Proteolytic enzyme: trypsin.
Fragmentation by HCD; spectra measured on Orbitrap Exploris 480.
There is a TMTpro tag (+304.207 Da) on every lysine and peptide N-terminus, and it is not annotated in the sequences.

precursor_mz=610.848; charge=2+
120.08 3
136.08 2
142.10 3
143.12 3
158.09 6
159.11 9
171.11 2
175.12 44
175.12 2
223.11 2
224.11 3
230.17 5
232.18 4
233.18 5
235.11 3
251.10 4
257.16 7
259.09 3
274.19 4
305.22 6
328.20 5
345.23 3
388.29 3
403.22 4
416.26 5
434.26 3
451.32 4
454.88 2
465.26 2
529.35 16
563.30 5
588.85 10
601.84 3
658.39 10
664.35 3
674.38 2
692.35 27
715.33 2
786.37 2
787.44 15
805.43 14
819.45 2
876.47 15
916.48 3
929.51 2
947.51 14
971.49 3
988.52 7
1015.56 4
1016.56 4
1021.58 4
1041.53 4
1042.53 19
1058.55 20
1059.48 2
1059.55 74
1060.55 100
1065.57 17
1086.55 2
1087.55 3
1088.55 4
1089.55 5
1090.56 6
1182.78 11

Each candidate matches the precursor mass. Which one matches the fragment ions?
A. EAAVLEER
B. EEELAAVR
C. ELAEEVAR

B
Count of matched b and y ions: 3 for A, 13 for B and 5 for C.

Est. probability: 0.99
Fragment assignments: {"158.09": "y1-NH3", "175.12": "y1", "257.16": "y2-NH3", "274.19": "y2", "305.22": "intact tag", "328.20": "y3-NH3", "345.23": "y3", "416.26": "y4", "434.26": "b1", "529.35": "y5", "563.30": "b2", "601.84": "parent-H2O²⁺", "658.39": "y6", "664.35": "a3", "692.35": "b3", "787.44": "y7", "805.43": "b4", "876.47": "b5", "947.51": "b6"}